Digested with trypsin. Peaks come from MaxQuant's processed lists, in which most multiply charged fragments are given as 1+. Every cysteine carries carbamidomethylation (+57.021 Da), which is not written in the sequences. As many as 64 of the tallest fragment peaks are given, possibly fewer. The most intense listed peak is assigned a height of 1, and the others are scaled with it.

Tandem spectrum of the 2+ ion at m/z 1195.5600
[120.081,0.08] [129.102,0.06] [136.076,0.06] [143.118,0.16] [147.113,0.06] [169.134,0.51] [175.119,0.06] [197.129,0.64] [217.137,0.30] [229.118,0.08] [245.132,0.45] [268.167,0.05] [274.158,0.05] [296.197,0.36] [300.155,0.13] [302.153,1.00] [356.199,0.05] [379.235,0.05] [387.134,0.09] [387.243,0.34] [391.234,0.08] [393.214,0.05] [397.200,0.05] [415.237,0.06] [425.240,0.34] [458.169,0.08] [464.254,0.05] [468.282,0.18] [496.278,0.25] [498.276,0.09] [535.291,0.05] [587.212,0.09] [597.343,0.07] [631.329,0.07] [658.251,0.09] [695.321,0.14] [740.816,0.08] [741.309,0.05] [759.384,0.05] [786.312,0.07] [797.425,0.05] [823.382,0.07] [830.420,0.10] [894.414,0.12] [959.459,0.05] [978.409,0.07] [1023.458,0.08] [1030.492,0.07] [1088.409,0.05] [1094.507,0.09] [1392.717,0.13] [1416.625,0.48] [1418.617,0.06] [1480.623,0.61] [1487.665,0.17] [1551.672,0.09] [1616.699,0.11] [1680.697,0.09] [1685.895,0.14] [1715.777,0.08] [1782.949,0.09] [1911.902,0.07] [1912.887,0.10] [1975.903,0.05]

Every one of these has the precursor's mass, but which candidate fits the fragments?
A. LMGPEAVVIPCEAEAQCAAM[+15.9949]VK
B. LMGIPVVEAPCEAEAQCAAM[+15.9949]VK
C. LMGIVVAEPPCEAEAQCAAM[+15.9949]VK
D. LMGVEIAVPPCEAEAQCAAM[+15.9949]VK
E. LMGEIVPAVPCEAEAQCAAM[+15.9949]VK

B.

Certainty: confident, 99%
Explained peaks: y1-H2O = 129.10; y1 = 147.11; a2 = 217.14; b2 = 245.13; GIP internal = 268.17; a3 = 274.16; PVV internal = 296.20; VEA internal = 300.16; b3 = 302.15; PCE internal = 387.13; a4 = 387.24; y3 = 393.21; b4 = 415.24; PVVE internal = 425.24; EAPC internal = 458.17; y4 = 464.25; PVVEA internal = 496.28; y5 = 535.29; PCEAE internal = 587.21; PCEAEA internal = 658.25; y6 = 695.32; y13++ = 740.82; y7-CH4SO = 759.38; y7 = 823.38; y8-CH4SO = 830.42; y8 = 894.41; y9-CH4SO = 959.46; y9 = 1023.46; y10-CH4SO = 1030.49; y10 = 1094.51; y13-CH4SO = 1416.63; y13 = 1480.62; y14-CH4SO = 1487.67; y14 = 1551.67; y15-CH4SO = 1616.70; y15 = 1680.70; y16-CH4SO = 1715.78; y18-CH4SO = 1911.90; y18 = 1975.90